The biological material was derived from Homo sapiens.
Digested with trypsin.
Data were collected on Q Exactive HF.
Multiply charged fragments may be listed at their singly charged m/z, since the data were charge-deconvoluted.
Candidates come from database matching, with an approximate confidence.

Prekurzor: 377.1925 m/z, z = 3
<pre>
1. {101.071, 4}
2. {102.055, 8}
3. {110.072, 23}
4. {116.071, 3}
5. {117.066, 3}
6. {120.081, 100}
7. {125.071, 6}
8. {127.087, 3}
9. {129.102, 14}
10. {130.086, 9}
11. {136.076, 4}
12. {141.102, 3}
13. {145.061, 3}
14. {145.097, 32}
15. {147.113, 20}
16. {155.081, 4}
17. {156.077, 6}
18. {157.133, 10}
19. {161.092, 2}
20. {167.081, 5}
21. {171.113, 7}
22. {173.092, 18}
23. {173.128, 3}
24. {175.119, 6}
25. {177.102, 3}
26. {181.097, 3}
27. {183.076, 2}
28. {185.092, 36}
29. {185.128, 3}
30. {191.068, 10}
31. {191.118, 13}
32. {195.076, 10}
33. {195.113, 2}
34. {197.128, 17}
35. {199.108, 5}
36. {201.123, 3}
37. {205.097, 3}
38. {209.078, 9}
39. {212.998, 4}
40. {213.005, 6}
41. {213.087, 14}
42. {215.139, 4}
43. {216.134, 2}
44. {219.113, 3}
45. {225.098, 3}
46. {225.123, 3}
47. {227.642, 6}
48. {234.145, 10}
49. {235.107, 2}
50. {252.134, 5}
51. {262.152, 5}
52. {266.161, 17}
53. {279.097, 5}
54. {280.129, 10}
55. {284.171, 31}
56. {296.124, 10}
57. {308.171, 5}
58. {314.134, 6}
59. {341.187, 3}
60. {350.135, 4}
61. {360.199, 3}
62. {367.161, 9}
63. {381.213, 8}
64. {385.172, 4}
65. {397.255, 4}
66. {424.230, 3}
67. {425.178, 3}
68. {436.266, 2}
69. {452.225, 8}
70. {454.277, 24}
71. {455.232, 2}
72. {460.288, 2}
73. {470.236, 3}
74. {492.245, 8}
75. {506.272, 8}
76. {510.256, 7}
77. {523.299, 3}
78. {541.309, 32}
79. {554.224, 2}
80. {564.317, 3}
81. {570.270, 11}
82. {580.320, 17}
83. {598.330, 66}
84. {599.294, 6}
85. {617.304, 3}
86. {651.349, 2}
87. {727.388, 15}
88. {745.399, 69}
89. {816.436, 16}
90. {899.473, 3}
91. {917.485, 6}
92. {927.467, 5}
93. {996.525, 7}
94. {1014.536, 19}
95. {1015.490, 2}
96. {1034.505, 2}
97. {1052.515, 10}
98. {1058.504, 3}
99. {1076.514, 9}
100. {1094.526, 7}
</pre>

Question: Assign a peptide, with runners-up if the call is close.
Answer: DPTAFGSGIHK
ID confidence: near certain

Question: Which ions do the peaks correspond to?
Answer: {"y1": 147.113, "y2": 284.171, "y3": 397.255, "y4": 454.277, "y4^2": 227.642, "y5": 541.309, "y6": 598.330, "y7": 745.399, "y8": 816.436, "y9": 917.485, "y10": 1014.536, "b2": 213.087, "b3": 314.134, "b4": 385.172, "y1-H2O": 129.102, "y1-NH3": 130.086, "y2-H2O": 266.161, "y4-H2O": 436.266, "y5-H2O": 523.299, "y5-H2O^2": 262.152, "y6-H2O": 580.320, "y7-H2O": 727.388, "y9-H2O": 899.473, "y10-H2O": 996.525, "b2-H2O": 195.076, "b3-H2O": 296.124, "b4-H2O": 367.161, "a2": 185.092, "GS-CO internal": 117.066, "GS internal": 145.061, "TA-CO internal": 145.097, "TA-H2O internal": 155.081, "GI internal": 171.113, "TA internal": 173.092, "FG-CO internal": 177.102, "PT-H2O internal": 181.097, "AF-CO internal": 191.118, "PT internal": 199.108, "FG internal": 205.097, "AF internal": 219.113, "GIH internal": 308.171, "Imm-H": 110.072, "Imm-F": 120.081}

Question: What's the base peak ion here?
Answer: m/z 120.081 is due to Imm-F, that is, the immonium ion of phenylalanine.